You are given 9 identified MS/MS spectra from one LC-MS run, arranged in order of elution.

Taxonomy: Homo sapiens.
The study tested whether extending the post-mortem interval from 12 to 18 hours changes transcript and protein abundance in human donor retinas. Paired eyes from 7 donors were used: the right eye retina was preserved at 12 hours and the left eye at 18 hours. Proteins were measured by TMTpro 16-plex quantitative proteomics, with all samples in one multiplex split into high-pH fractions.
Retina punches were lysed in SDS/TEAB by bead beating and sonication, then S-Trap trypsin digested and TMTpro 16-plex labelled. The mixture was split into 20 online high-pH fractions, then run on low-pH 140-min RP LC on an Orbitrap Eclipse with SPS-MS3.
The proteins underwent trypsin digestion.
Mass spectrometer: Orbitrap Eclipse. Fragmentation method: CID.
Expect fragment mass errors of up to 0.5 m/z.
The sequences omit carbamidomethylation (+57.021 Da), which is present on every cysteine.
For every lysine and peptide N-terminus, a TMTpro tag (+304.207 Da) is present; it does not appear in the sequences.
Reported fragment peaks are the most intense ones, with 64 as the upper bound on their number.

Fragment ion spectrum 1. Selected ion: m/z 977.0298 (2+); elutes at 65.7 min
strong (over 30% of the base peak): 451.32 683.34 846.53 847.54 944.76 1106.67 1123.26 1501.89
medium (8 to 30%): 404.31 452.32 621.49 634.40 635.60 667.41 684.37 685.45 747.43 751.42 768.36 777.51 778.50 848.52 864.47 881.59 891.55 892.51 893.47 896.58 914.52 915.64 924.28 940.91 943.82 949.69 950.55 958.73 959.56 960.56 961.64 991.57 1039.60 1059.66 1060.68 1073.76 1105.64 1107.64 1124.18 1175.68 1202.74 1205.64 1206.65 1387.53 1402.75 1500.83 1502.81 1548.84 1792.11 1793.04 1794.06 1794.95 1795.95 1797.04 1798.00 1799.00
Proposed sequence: DMSLYASLTSEK
Confidence in the match: 90%
Peak annotations:
y1: 451.32
y3: 667.41
b4: 751.42
y4: 768.36
y5-NH3: 864.47
y5: 881.59
b5-H2O: 896.58
b5: 914.52
y7: 1039.60
y8: 1202.74
y10: 1402.75

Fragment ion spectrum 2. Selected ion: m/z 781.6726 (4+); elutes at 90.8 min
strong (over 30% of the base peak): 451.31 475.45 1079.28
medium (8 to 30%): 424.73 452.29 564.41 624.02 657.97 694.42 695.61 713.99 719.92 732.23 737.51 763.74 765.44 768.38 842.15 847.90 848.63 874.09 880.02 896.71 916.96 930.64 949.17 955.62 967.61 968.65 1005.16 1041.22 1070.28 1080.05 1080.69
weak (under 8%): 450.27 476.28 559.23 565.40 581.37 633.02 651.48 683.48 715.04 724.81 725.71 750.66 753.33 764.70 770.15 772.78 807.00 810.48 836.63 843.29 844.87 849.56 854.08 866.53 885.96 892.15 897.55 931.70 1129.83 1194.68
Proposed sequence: EFIATTPSITTETISTTMENSLK
Confidence in the match: 99%
Peak annotations:
y1: 451.31
y1 isotope: 452.29
y2: 564.41
y2 isotope: 565.40
b2: 581.37
y3: 651.48
y9^2: 657.97
b3: 694.42
y4 or b4: 765.44
b5: 866.53
y13^2: 880.02
b14-H2O^2: 896.71
y14^2: 930.64
b15^2: 949.17
b6: 967.61
b6 isotope: 968.65
b17-H2O^2: 1041.22
y17^2: 1079.28
y18^2: 1129.83

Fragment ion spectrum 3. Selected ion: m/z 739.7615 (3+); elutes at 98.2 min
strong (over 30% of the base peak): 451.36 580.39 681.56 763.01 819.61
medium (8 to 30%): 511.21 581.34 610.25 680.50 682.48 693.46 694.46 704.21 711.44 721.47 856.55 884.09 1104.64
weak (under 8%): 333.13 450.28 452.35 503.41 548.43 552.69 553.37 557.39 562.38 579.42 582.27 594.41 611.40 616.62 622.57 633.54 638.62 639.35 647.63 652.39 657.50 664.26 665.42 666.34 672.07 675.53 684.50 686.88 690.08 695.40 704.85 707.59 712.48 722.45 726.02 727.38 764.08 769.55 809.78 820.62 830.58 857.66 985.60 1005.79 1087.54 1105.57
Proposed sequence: YLVPDLVQEYIEK
Confidence in the match: 99%
Peak annotations:
y1: 451.36
y1 isotope: 452.35
y6^2: 557.39
y2-H2O: 562.38
y2: 580.39
b3: 680.50
b9^2: 681.56
y3: 693.46
y3 isotope: 694.46
b10^2: 763.01
y10^2: 769.55
b11^2: 819.61
y4: 856.55
y4 isotope: 857.66
b12^2: 884.09
y5: 985.60
b7: 1104.64
b7 isotope: 1105.57

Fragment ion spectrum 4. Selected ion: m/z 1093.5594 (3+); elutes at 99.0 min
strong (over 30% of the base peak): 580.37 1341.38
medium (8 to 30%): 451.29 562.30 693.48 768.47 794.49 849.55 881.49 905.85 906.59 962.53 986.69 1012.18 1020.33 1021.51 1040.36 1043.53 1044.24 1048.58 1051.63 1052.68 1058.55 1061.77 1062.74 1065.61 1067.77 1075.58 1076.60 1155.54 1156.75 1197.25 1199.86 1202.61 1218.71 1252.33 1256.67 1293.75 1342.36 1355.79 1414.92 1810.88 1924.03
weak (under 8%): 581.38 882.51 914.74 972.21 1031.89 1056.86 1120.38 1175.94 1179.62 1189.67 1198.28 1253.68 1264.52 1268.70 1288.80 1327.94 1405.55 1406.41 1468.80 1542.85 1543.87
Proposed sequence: NFAMIGLGCGEGGEIIVTDMDTIEK
Confidence in the match: 99%
Peak annotations:
y1: 451.29
y2-H2O: 562.30
y2: 580.37
y2 isotope: 581.38
y3: 693.48
b4: 768.47
y4: 794.49
b14^2: 849.55
b5: 881.49
b5 isotope: 882.51
b15^2: 905.85
b16^2: 962.53
b17^2: 1012.18
b7: 1051.63
b7 isotope: 1052.68
b18^2: 1062.74
b19^2: 1120.38
y7: 1155.54
y20^2: 1199.86
y8: 1256.67
b9: 1268.70
b22^2: 1293.75
b23-H2O^2: 1341.38
y9: 1355.79
b24-H2O^2: 1405.55
b24^2: 1414.92
y10: 1468.80
b15: 1810.88
b16: 1924.03

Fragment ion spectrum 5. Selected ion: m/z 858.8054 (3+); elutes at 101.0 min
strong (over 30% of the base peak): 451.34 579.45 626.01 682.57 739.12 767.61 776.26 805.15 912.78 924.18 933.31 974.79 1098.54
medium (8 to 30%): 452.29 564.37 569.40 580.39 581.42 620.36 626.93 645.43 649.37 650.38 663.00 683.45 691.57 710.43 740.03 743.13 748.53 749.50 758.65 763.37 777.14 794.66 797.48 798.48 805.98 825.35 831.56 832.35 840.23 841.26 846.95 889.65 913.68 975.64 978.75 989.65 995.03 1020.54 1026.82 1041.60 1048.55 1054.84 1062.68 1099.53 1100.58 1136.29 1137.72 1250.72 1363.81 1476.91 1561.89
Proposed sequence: TGSDLM(ox)VLLLLGDESMQK
Confidence in the match: 99%
Peak annotations:
y1: 451.34
y1 isotope: 452.29
y2: 579.45
y2 isotope: 580.39
b9^2: 626.01
y9^2: 663.00
b10^2: 682.57
y3: 710.43
b11^2: 739.12
b12-H2O^2: 758.65
b12^2: 767.61
y11^2: 776.26
y4: 797.48
y4 isotope: 798.48
y12^2 or b13^2: 825.35
b14^2: 889.65
b15-H2O^2: 924.18
b15^2: 933.31
b16-H2O^2: 989.65
y6: 1041.60
b17^2: 1062.68
y7: 1098.54
y7 isotope: 1099.53
b8: 1137.72
b9: 1250.72
b10: 1363.81
b11: 1476.91

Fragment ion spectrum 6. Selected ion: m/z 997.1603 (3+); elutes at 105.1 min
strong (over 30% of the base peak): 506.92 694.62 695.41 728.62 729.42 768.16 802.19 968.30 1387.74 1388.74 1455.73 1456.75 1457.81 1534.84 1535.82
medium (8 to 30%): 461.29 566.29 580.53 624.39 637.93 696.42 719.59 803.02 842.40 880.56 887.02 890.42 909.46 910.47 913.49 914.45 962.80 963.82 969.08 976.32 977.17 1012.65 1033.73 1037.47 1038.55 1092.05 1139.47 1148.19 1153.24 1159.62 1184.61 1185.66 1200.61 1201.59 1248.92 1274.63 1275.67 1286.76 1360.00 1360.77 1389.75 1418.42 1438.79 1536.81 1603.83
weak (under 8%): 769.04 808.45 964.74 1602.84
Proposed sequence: GVYSSDVFDIFPGTYQTLEM(ox)FPR
Confidence in the match: 99%
Peak annotations:
b2: 461.29
b7^2: 506.92
y4: 566.29
b8^2: 580.53
b3: 624.39
y12^2: 728.62
b11^2: 768.16
y13^2: 802.19
y6: 808.45
y7: 909.46
b6: 913.49
b6 isotope: 914.45
b15-H2O^2: 968.30
b7: 1012.65
y8: 1037.47
y8 isotope: 1038.55
b18^2: 1148.19
b8: 1159.62
y9: 1200.61
y9 isotope: 1201.59
b9: 1274.63
b9 isotope: 1275.67
b21^2: 1360.00
b10: 1387.74
b10 isotope: 1388.74
y12: 1455.73
b11: 1534.84
y13: 1602.84

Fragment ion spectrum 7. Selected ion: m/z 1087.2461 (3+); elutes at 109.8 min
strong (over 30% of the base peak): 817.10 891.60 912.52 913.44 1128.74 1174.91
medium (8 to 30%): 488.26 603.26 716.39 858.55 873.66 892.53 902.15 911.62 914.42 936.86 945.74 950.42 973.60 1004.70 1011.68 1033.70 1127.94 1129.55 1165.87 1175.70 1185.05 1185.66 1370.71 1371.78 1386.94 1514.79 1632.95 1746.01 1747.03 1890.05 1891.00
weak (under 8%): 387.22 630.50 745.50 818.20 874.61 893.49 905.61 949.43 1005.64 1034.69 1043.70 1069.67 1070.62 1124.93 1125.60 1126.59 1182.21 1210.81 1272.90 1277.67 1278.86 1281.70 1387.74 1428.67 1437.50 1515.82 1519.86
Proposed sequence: LLVQFQDEGGQLLGSPFDVPVDITPDR
Confidence in the match: 99%
Peak annotations:
y3: 387.22
y4: 488.26
b3: 630.50
y6: 716.39
b12^2: 817.10
b13^2: 873.66
b14^2: 902.15
b5: 905.61
y8: 912.52
y8 isotope: 913.44
b15^2: 945.74
y9: 1011.68
b6: 1033.70
b6 isotope: 1034.69
y10: 1126.59
b19-H2O^2: 1165.87
b19^2: 1174.91
b21^2: 1272.90
b8: 1277.67
b8 isotope: 1278.86
y12: 1370.71
y12 isotope: 1371.78
b23^2: 1386.94
b24^2: 1437.50
y14: 1514.79
y14 isotope: 1515.82
b11: 1519.86
b12: 1632.95
b13: 1746.01
b13 isotope: 1747.03
b15: 1890.05
b15 isotope: 1891.00

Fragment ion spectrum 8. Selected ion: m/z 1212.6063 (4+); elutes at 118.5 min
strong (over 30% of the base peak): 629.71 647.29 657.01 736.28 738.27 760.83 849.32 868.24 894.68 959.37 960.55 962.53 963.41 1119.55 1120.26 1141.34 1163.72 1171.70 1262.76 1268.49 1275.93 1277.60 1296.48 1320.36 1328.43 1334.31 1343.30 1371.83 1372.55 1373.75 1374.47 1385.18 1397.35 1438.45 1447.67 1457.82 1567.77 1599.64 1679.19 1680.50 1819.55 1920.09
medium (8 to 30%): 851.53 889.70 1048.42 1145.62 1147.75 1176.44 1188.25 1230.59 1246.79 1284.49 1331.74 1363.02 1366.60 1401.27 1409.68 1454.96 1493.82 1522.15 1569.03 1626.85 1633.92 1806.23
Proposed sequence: LDNLQQEIDFLTALYQAELSQM(ox)QTQISETNVILSMDNNR
Confidence in the match: 90%
Peak annotations:
b3: 647.29
y6: 736.28
y7: 849.32
y8: 962.53
y8 isotope: 963.41
y19^2: 1119.55
b7: 1145.62
a8: 1230.59
y22^2: 1284.49
b9: 1373.75
y26^2: 1522.15
b11: 1633.92

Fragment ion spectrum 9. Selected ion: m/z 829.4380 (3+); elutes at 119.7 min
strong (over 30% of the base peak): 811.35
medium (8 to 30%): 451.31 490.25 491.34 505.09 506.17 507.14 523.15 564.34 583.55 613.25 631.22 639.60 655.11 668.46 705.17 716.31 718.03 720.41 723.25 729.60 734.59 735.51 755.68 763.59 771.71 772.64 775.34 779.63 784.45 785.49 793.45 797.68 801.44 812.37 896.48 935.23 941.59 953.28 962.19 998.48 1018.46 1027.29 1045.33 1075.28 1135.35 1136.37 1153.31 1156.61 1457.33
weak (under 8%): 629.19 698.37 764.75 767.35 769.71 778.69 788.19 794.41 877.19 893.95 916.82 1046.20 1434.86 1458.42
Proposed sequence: DSEGVEIMLGVCASGLLIYR
Confidence in the match: 90%
Peak annotations:
y3: 451.31
b2: 507.14
y4: 564.34
b10^2: 668.46
b11^2 or y13-H2O^2: 718.03
y6: 734.59
y6 isotope: 735.51
b14^2: 877.19
b15-H2O^2: 896.48
b16^2: 962.19
b17^2: 1018.46
b18^2: 1075.28
b19^2: 1156.61
b11: 1434.86